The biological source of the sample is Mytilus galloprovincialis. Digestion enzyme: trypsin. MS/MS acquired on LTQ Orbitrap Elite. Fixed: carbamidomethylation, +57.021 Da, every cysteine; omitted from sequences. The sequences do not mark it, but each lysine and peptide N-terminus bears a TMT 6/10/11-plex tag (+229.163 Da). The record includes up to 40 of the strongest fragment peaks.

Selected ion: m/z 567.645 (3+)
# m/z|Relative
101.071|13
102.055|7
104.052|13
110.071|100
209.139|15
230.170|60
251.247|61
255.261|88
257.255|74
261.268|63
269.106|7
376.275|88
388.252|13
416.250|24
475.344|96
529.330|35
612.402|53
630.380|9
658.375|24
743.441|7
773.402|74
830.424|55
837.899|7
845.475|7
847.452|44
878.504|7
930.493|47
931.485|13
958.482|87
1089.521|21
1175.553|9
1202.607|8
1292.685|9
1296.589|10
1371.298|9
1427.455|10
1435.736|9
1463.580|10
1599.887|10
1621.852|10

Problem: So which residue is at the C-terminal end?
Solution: That is lysine (K).

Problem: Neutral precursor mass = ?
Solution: Applying (m/z − 1.00728) × 3 yields 1699.913 Da.

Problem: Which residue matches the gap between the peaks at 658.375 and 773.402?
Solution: Delta = 115.027; match: aspartate (D) (residue mass 115.027).

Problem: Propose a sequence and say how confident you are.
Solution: WIEDGQMHVK
How sure: 0.99
Runners-up: none in contention

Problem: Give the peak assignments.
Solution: 376.275 y1 +K | 475.344 y2 +V | 612.402 y3 +H | 743.441 y4 +M | 416.250 b1 +W | 529.330 b2 +I | 658.375 b3 +E | 773.402 b4 +D | 830.424 b5 +G | 958.482 b6 +Q | 1089.521 b7 +M | 388.252 a1 | 630.380 a3 | 930.493 a6 | 269.106 internal MH | 101.071 Q immonium | 102.055 E immonium | 104.052 M immonium | 110.071 H immonium | 230.170 tag ion

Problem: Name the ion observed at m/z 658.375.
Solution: m/z 658.375, ion b3, the first 3 residues (WIE), charge 1+.